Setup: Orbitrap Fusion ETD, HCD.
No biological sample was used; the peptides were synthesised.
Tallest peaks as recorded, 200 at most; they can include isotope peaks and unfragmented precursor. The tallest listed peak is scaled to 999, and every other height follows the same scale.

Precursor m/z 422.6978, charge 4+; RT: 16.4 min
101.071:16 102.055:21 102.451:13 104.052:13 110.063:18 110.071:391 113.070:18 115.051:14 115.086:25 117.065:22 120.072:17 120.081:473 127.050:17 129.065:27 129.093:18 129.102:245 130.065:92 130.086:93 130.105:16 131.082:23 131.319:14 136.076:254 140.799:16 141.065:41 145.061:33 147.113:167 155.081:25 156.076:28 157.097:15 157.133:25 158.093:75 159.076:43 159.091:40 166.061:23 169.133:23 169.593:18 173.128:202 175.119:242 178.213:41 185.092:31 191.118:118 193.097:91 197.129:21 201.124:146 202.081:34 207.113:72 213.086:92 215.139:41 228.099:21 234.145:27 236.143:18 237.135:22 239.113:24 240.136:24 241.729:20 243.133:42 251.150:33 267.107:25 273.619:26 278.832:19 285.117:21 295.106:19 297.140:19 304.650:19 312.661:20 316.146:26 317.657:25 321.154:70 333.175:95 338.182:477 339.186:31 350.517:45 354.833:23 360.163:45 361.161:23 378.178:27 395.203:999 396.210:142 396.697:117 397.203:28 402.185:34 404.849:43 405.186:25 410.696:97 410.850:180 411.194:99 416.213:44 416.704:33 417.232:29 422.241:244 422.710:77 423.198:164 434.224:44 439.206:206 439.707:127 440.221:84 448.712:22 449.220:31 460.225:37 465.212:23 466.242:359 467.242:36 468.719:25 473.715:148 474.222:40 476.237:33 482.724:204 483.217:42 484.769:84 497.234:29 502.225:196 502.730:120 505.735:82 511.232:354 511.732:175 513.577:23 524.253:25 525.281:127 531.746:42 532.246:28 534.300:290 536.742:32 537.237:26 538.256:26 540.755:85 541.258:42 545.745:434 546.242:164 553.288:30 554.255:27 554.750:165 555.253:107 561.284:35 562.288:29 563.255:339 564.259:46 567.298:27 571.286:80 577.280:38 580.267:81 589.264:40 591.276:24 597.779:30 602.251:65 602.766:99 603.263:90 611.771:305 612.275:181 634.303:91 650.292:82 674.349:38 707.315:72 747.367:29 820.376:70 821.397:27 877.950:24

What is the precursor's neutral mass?
1686.762 Da = 4 × (m/z − 1.00728).

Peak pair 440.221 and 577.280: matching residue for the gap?
Here the gap is 137.059, a match for histidine (H) with its residue mass of 137.059.

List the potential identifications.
{"PDARHGWGSGSNAGYR": "very high, 99%"}

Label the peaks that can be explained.
101.071 int AG-CO, 110.071 immonium H, 117.065 int GS-CO, 127.050 int GS-H2O, 129.065 int AG, 136.076 immonium Y, 145.061 int GS, 158.093 y1-NH3, 159.091 immonium W, 169.593 y2²⁺, 175.119 y1, 185.092 a2, 193.097 b5³⁺, 202.081 int SN, 213.086 b2, 317.657 b6²⁺, 321.154 y2-NH3, 338.182 y2, 339.186 y2+i, 378.178 y3-NH3, 395.203 y3, 396.210 y3+i, 402.185 b7-NH3²⁺, 410.696 b7²⁺, 411.194 b7²⁺+i, 439.206 b8²⁺, 439.707 b8²⁺+i, 440.221 b4, 449.220 y4-NH3, 466.242 y4, 467.242 y4+i, 473.715 b9-H2O²⁺, 474.222 b9-H2O²⁺+i, 482.724 b9²⁺, 483.217 b9²⁺+i, 502.225 b10-H2O²⁺, 502.730 b10-H2O²⁺+i, 511.232 b10²⁺, 511.732 b10²⁺+i, 545.745 b11-H2O²⁺, 546.242 b11-H2O²⁺+i, 554.750 b11²⁺, 555.253 b11²⁺+i, 563.255 y5-NH3, 564.259 y5-NH3+i, 577.280 b5, 602.766 b12-H2O²⁺, 603.263 b12-H2O²⁺+i, 611.771 b12²⁺, 612.275 b12²⁺+i, 634.303 b6, 650.292 y6-NH3, 707.315 y7-NH3, 820.376 b7

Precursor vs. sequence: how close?
With a calculated m/z of 422.6976, the error comes to +0.6 ppm.

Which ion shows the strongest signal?
m/z 395.203 is assigned as y3, that is, the last 3 residues (GYR), charge 1+.

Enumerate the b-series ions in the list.
b2, b4, b5, b6, b7, b8, b9, b10, b11 and b12.